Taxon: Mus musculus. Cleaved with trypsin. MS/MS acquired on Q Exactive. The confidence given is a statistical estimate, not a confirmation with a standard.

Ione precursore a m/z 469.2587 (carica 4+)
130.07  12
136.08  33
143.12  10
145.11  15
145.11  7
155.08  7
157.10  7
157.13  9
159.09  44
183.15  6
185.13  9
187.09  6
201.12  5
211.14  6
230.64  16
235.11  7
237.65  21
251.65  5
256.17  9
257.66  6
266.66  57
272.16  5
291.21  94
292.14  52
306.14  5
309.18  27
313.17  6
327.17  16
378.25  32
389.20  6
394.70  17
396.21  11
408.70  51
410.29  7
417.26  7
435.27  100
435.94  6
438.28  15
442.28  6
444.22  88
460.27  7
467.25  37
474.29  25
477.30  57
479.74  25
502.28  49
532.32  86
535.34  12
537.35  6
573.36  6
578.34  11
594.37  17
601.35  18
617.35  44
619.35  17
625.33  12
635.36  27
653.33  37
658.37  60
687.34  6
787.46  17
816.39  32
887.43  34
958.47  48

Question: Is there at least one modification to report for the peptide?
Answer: Yes, the peptide has an iTRAQ 4-plex tag on the N-terminus and an iTRAQ 4-plex tag on K15.

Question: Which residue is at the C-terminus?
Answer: K = lysine.

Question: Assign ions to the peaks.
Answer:
* 291.21 = y1
* 378.25 = y2
* 435.27 = y3
* 532.32 = y4
* 266.66 = y4^2
* 619.35 = y5
* 396.21 = b2
* 467.25 = b3
* 653.33 = b4
* 327.17 = b4^2
* 816.39 = b5
* 408.70 = b5^2
* 887.43 = b6
* 444.22 = b6^2
* 958.47 = b7
* 479.74 = b7^2
* 417.26 = y3-H2O
* 257.66 = y4-H2O^2
* 625.33 = a4
* 155.08 = int(PG)
* 157.13 = int(AL-CO)
* 185.13 = int(AL)
* 201.12 = int(LS)
* 235.11 = int(YA)
* 256.17 = int(AAL)
* 272.16 = int(ALS)
* 306.14 = int(YAA)
* 136.08 = immonium Y
* 159.09 = immonium W
* 145.11 = intact tag

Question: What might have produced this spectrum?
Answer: (+144.10)-HNAWYAALALSPGSK(+144.10) (99%)

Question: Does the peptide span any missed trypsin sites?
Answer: No missed cleavages.